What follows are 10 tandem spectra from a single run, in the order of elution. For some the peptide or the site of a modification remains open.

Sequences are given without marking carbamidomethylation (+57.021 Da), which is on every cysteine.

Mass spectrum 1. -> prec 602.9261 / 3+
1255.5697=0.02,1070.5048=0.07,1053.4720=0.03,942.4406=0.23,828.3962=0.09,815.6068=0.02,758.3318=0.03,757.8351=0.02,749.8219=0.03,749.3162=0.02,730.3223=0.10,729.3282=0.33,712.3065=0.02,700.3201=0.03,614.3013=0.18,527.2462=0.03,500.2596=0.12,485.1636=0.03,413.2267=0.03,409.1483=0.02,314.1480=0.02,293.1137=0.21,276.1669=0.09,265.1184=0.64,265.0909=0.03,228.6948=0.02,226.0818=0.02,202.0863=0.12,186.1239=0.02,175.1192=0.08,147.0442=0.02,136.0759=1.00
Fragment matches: 136.0759 immonium Y | 175.1192 y1 | 265.1184 a2 | 276.1669 y2 | 293.1137 b2 | 314.1480 AQN internal | 413.2267 y3 | 500.2596 y4 | 614.3013 y5 | 700.3201 y14^2 | 712.3065 y6-17 | 729.3282 y6 | 749.3162 y15-17^2 | 749.8219 y15-17^2 13C | 757.8351 y15^2 | 758.3318 y15^2 13C | 828.3962 y7 | 942.4406 y8 | 1053.4720 y9-17 | 1070.5048 y9 | 1255.5697 y12
Likeliest peptide: YEN(+0.98)GSGGAQNVDNSHTR
Chance of being right: 90%
Modifications: deamidation on N3
Theoretical neutral mass: 1805.7565 Da
Measured neutral mass: 1805.756 Da

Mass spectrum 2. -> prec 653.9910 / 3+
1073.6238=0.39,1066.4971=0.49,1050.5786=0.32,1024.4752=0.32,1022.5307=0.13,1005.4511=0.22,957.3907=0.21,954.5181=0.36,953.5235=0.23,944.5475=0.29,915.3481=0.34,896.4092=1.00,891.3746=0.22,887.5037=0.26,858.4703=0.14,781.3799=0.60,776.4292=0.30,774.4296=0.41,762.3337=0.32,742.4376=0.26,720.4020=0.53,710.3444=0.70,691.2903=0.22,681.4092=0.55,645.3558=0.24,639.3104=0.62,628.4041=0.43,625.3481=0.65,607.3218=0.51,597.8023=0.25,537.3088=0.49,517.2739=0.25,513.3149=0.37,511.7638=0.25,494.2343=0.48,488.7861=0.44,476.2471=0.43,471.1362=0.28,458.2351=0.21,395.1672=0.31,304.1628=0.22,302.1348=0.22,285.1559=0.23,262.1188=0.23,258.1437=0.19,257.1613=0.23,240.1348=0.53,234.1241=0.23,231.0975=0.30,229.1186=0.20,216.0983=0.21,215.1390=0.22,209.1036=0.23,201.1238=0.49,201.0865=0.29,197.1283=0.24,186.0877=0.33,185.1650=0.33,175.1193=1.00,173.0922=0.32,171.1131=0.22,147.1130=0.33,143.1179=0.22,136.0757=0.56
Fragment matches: 136.0757 immonium Y | 175.1193 y1 | 302.1348 ATE internal | 304.1628 y2 | 395.1672 b4 | 458.2351 y4-18 | 476.2471 y4 | 494.2343 b5 | 607.3218 b6 | 639.3104 y5 | 710.3444 y6 | 720.4020 b7 | 781.3799 y7 | 896.4092 y8 | 1024.4752 y9
Likeliest peptide: ADHAVLLNTQDAAYATER isolated at M+1
Chance of being right: 98%
Modifications: none
Theoretical neutral mass: 1957.9494 Da
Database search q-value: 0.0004
Measured neutral mass: 1958.951 Da (M+1 peak)

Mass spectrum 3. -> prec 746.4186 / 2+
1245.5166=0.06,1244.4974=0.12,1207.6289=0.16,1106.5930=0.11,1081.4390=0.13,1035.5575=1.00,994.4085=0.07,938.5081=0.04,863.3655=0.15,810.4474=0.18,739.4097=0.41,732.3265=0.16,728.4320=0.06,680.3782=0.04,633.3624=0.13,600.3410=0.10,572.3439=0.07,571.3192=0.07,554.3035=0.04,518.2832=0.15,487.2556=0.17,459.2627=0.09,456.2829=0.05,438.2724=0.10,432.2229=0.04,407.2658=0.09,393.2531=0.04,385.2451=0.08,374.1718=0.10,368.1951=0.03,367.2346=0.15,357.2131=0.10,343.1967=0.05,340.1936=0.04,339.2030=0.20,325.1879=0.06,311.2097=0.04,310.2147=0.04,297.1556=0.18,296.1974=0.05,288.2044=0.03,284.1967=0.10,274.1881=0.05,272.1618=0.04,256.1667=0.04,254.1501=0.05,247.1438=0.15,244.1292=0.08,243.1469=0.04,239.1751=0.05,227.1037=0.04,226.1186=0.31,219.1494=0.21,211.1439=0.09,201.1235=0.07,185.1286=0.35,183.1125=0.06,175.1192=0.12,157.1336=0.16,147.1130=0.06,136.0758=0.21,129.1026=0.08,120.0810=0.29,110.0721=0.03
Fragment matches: 157.1336 a2 | 175.1192 y1 | 183.1125 VT-18 internal | 185.1286 b2 | 201.1235 VT internal | 226.1186 PQ internal | 227.1037 PE internal | 254.1501 VTA-18 internal | 272.1618 VTA internal | 284.1967 b3 | 297.1556 APQ internal | 367.2346 b4-18 | 368.1951 APQA internal | 385.2451 b4 | 438.2724 b5-18 | 456.2829 b5 | 518.2832 y10^2 | 571.3192 y5 | 739.4097 y7 | 810.4474 y8 | 938.5081 y9 | 1035.5575 y10 | 1106.5930 y11
Likeliest peptide: ALVTAPQAPAPEVAR isolated at M+1
Chance of being right: 99%
Modifications: none
Theoretical neutral mass: 1489.8253 Da
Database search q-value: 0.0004
Measured neutral mass: 1490.823 Da (M+1 peak)

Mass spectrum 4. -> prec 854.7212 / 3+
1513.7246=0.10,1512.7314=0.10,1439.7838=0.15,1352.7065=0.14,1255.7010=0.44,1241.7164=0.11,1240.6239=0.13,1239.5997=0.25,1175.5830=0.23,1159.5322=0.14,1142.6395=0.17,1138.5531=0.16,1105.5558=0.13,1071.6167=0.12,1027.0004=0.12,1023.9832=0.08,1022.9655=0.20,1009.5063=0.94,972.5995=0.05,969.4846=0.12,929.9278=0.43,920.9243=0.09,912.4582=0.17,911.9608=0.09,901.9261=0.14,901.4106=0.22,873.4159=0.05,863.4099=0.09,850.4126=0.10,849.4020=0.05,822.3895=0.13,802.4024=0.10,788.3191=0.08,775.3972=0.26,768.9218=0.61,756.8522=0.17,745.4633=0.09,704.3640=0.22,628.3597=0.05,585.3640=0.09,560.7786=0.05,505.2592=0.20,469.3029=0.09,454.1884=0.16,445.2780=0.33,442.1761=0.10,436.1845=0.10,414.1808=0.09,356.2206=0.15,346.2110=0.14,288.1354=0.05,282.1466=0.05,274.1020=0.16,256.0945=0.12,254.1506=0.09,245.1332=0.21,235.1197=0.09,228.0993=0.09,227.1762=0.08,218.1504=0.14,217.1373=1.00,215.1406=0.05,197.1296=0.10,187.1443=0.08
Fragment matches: 187.1443 LT-28 internal | 197.1296 LT-18 internal | 215.1406 LT internal | 217.1373 a2 | 218.1504 y2 | 235.1197 PH internal | 245.1332 b2 | 256.0945 N(+0.98)GT-18 internal | 274.1020 N(+0.98)GT internal | 288.1354 TW internal | 346.2110 y4 | 445.2780 y5 | 505.2592 y11^2 | 560.7786 y12-18^2 | 704.3640 y8 | 756.8522 y15^2 | 775.3972 y9 | 822.3895 y16^2 | 901.4106 y18^2 | 912.4582 y10 | 920.9243 y19-18^2 | 929.9278 y19^2 | 1009.5063 y11 | 1022.9655 y20^2 | 1138.5531 y12 | 1159.5322 y23^2 | 1239.5997 y13 | 1352.7065 y14 | 1512.7314 y15 | 1513.7246 y15 13C
Likeliest peptide: MLN(+0.98)GTWGGTMCLTEPHAGSDVGAAK
Chance of being right: 95%
Modifications: deamidation on N3
Theoretical neutral mass: 2561.1349 Da
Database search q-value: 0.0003
Measured neutral mass: 2561.142 Da

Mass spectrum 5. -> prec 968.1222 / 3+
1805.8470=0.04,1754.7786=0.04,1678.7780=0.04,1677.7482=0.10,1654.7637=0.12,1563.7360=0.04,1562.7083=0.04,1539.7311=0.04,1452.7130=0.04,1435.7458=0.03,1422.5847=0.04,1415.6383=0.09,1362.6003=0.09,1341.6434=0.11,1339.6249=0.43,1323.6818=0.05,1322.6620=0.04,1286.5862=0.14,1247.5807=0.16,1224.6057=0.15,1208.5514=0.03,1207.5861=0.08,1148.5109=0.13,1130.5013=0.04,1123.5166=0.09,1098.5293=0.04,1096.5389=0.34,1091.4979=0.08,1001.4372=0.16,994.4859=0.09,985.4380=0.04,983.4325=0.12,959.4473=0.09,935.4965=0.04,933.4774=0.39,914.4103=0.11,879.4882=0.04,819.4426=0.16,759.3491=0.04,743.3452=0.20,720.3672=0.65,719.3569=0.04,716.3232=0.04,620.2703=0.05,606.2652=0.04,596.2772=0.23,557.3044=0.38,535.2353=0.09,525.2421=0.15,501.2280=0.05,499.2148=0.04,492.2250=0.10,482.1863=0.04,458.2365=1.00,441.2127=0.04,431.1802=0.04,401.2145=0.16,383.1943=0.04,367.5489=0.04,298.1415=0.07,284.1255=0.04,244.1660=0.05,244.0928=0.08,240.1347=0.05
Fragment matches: 244.0928 DQ internal | 284.1255 GPE internal | 383.1943 VGPE internal | 401.2145 y3 | 431.1802 DSLD internal | 441.2127 y4-17 | 458.2365 y4 | 492.2250 b10-18^2 | 501.2280 b10^2 | 525.2421 b5 | 557.3044 y5 | 596.2772 b6 | 716.3232 b14-18^2 | 720.3672 y6 | 743.3452 b7 | 819.4426 y7 | 914.4103 b9 | 933.4774 y8 | 983.4325 b10-18 | 1001.4372 b10 | 1091.4979 b20^2 | 1096.5389 y9 | 1130.5013 b11-18 | 1148.5109 b11 | 1207.5861 y10-17 | 1224.6057 y10 | 1247.5807 b12 | 1339.6249 y11 | 1362.6003 b13 | 1452.7130 y12 | 1539.7311 y13 | 1562.7083 b15 | 1654.7637 y14 | 1677.7482 b16
Likeliest peptide: STQHAAFGNSFVDSLDQYNVYVGPER isolated at M+1
Chance of being right: 99%
Modifications: none
Theoretical neutral mass: 2900.3365 Da
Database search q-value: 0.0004
Measured neutral mass: 2901.345 Da (M+1 peak)

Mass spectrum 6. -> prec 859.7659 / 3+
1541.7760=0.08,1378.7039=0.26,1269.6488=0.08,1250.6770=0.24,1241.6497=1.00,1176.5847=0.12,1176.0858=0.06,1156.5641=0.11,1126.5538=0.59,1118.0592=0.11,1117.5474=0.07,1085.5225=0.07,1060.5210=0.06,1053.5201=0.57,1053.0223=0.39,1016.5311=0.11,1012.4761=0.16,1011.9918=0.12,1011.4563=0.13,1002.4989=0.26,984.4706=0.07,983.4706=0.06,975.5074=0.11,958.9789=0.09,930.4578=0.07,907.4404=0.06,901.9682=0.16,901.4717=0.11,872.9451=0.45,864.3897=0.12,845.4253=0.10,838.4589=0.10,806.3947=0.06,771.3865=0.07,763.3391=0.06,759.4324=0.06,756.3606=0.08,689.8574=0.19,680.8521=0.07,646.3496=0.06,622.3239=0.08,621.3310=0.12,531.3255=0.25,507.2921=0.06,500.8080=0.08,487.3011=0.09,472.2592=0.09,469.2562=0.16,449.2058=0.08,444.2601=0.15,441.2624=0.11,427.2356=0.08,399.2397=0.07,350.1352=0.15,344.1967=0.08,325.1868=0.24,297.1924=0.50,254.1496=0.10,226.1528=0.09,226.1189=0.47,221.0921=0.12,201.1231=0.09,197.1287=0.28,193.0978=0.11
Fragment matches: 487.3011 y4 | 838.4589 y7 | 872.9451 y15^2 | 930.4578 y16^2 | 975.5074 y8 | 1011.9918 y17^2
Likeliest peptide: LGVGNLYDPGEIEMLHHVDQALR isolated at M+1
Chance of being right: 65%
Other candidates: LGVGN(+0.98)LYDPGEIEMLHHVDQALR 20%; something else 15%
The extra dalton could be deamidation or an isotope peak.
Measured neutral mass: 2576.276 Da (M+1 peak)

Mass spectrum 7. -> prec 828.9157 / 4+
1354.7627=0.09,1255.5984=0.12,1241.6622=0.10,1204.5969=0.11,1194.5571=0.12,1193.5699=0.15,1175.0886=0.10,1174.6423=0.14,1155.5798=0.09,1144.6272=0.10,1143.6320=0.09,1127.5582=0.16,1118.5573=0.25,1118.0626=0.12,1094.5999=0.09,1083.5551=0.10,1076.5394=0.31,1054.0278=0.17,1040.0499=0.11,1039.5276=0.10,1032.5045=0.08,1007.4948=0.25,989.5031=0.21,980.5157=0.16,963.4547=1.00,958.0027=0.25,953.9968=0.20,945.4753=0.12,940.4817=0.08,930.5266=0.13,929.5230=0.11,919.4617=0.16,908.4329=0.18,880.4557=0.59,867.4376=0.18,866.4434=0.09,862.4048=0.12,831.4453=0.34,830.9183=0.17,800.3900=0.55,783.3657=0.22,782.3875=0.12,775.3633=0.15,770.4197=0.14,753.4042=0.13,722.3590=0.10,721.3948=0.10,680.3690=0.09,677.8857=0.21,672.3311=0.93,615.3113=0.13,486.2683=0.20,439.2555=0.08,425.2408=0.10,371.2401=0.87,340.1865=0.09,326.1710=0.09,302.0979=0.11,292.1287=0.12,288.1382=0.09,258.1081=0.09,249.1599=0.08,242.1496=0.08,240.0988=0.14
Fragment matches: 240.0988 EQ-18 internal | 242.1496 QL internal | 258.1081 EQ internal | 292.1287 YQ internal | 302.0979 GED internal | 340.1865 PLE internal | 371.2401 y3 | 439.2555 PLEV internal | 486.2683 y4 | 615.3113 y5 | 672.3311 y6 | 782.3875 y7-18 | 783.3657 y7-17 | 800.3900 y7 | 830.9183 b15^2 | 880.4557 b16^2 | 908.4329 b8 | 945.4753 b17-17^2 | 953.9968 b17^2 | 963.4547 y8 | 980.5157 b18-18^2 | 989.5031 b18^2 | 1007.4948 b9 | 1054.0278 b19^2 | 1076.5394 y9 | 1118.0626 b20^2 | 1118.5573 b20^2 13C | 1193.5699 b11 | 1204.5969 y10
Likeliest peptide: VPHQAM(+15.99)EVVGEKPLEVFAEQLYQGEDPVR isolated at M+2
Chance of being right: 95%
Modifications: oxidation on M6
Theoretical neutral mass: 3309.6340 Da
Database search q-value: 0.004
Measured neutral mass: 3311.634 Da (M+2 peak)

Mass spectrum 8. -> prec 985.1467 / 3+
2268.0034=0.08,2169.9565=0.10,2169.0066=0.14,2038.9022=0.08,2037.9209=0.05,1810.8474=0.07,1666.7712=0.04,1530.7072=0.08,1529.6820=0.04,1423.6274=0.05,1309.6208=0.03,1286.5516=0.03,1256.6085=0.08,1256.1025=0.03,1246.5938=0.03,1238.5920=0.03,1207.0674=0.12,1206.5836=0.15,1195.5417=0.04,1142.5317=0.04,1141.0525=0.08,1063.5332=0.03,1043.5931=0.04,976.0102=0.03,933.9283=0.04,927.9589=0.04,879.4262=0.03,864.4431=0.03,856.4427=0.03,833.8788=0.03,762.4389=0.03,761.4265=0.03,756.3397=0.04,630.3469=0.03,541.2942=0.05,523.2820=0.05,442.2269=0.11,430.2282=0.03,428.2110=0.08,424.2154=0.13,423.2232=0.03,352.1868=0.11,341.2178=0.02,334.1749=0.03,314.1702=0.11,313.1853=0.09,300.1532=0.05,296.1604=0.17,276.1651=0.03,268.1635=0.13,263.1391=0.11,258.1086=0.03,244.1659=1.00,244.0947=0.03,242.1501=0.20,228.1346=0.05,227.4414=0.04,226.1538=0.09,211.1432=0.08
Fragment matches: 226.1538 y2-18 | 228.1346 QV internal | 242.1501 IQ internal | 244.1659 y2 | 296.1604 b3-18 | 300.1532 VAE internal | 313.1853 AIQ internal | 314.1702 b3 | 341.2178 IQV internal | 424.2154 b4-18 | 430.2282 y4 | 442.2269 b4 | 523.2820 b5-18 | 541.2942 b5 | 630.3469 y6 | 756.3397 y15-18^2 | 833.8788 y16^2 | 864.4431 y8 | 933.9283 y18^2 | 1141.0525 y22^2 | 1206.5836 y23^2 | 1238.5920 y12 | 1256.1025 y24^2 | 1256.6085 y24^2 13C | 1309.6208 y13 | 1529.6820 y15 | 1666.7712 y16
Likeliest peptide: EAIQVMTTLVAEHGYASTGESFSIADPK isolated at M+1
Chance of being right: 90%
Modifications: none
Theoretical neutral mass: 2951.4223 Da
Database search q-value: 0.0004
Measured neutral mass: 2952.418 Da (M+1 peak)

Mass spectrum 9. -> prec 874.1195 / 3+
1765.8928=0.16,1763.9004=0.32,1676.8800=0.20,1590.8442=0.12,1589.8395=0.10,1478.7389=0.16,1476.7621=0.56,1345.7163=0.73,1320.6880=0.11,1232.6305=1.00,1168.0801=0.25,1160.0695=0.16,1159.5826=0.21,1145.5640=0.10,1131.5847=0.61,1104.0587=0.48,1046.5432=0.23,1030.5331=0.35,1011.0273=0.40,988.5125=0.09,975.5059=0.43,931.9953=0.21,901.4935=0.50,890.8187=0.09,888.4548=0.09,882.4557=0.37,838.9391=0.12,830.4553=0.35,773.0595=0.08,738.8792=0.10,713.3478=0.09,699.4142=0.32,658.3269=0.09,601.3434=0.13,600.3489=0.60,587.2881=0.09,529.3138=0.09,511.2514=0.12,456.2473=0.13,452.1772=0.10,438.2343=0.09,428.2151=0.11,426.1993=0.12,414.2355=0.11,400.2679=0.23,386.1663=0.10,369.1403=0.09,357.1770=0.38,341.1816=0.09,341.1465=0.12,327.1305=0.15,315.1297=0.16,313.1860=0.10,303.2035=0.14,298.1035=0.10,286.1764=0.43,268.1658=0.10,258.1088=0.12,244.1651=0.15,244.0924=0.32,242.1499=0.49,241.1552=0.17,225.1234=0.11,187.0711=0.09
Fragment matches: 187.0711 N(+0.98)A internal | 242.1499 LQ internal | 244.0924 QN(+0.98) internal | 244.1651 y2 | 258.1088 N(+0.98)AA internal | 268.1658 b3-18 | 286.1764 b3 | 313.1860 ALQ internal | 315.1297 QN(+0.98)A internal | 357.1770 LQN(+0.98) internal | 386.1663 QN(+0.98)AA internal | 400.2679 y3 | 414.2355 b4 | 428.2151 ALQN(+0.98) internal | 511.2514 b5-18 | 529.3138 y4 | 600.3489 y5 | 699.4142 y6 | 738.8792 y13^2 | 830.4553 y7 | 838.9391 y15^2 | 882.4557 y16^2 | 901.4935 y8 | 931.9953 y17^2 | 975.5059 y18^2 | 1011.0273 y19^2 | 1030.5331 y9 | 1046.5432 y20^2 | 1104.0587 y21^2 | 1131.5847 y10 | 1159.5826 y22-17^2 | 1168.0801 y22^2 | 1232.6305 y11 | 1345.7163 y12 | 1476.7621 y13 | 1589.8395 y14 | 1590.8442 y14 13C | 1676.8800 y15 | 1763.9004 y16
Likeliest peptide: TALQN(+0.98)AASVSSLMLTTEAMVAERPK
Chance of being right: 95%
Modifications: deamidation on N5
Theoretical neutral mass: 2619.3248 Da
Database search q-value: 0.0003
Measured neutral mass: 2619.337 Da

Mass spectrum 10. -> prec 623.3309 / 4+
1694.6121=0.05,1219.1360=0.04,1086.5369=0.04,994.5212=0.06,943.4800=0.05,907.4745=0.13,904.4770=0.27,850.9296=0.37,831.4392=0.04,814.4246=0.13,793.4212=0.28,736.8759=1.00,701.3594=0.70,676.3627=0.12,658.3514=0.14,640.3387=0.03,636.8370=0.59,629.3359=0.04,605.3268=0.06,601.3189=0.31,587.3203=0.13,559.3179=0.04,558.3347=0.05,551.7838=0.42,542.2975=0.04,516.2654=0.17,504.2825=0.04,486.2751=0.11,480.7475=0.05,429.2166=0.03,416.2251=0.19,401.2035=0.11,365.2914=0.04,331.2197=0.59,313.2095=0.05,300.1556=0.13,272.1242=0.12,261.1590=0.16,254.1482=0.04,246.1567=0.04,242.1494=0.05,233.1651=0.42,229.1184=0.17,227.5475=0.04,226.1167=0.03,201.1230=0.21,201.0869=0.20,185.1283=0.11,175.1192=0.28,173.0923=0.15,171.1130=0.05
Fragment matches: 171.1130 AV internal | 173.0923 TA internal | 175.1192 y1 | 185.1283 AL internal | 201.0869 AE internal | 201.1230 VT internal | 229.1184 LD internal | 233.1651 a2 | 242.1494 AVA internal | 261.1590 b2 | 272.1242 AEA internal | 300.1556 ALD internal | 313.2095 y2-18 | 331.2197 y2 | 401.2035 TALD internal | 416.2251 y7^2 | 429.2166 y3-17 | 480.7475 y8^2 | 486.2751 b5-18 | 504.2825 b5 | 516.2654 y9^2 | 551.7838 y10^2 | 587.3203 b6-18 | 601.3189 y11^2 | 605.3268 b6 | 629.3359 y5-17 | 636.8370 y12^2 | 658.3514 b7-18 | 676.3627 b7 | 701.3594 y13^2 | 736.8759 y14^2 | 793.4212 y15^2 | 814.4246 y7-17 | 831.4392 y7 | 850.9296 y16^2 | 904.4770 b9 | 907.4745 y17^2
Likeliest peptide: LFGSVTALDIAEAVAAEGQSIDRR isolated at M+1
Chance of being right: 99%
Modifications: none
Theoretical neutral mass: 2488.2922 Da
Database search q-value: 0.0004
Measured neutral mass: 2489.294 Da (M+1 peak)

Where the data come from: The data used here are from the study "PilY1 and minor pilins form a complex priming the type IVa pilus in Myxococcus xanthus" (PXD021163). The sample derives from Myxococcus xanthus DK 1622. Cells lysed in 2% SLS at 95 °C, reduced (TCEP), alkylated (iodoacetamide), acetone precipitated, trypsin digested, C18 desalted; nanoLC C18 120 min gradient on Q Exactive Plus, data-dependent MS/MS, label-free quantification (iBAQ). Experimental condition: strain: DK1622 derivative. The protease used was trypsin.